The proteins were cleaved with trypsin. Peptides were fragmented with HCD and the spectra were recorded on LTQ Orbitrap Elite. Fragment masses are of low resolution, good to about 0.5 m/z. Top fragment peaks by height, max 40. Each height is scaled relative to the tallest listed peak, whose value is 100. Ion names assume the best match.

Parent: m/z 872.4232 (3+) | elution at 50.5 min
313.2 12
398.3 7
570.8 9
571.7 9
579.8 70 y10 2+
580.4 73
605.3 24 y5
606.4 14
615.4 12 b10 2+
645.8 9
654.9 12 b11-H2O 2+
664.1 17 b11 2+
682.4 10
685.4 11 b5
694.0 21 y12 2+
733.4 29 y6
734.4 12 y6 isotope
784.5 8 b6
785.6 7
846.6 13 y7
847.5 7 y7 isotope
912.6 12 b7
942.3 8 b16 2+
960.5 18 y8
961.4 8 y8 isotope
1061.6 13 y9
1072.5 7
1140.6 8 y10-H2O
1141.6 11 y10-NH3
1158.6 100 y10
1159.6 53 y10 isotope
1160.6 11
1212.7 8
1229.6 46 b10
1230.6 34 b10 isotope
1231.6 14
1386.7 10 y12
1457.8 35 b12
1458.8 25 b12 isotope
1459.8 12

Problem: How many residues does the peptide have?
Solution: 22 amino acid residues.

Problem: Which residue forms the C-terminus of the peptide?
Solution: R = arginine.

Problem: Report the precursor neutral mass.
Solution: Evaluating 3 × (m/z − 1.00728) gives 2614.248 Da.

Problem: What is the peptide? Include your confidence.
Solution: FTLWHVQTTDPMPTNIQSDIDR, almost certain

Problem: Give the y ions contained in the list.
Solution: y5, y6, y7, y8, y9, y10 and y12.

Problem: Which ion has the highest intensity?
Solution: What appears at m/z 1158.6 is y10, namely the last 10 residues (PTNIQSDIDR), charge 1+.

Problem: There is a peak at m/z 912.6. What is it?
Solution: Peak m/z 912.6 -> b7: the first 7 residues (FTLWHVQ), charge 1+.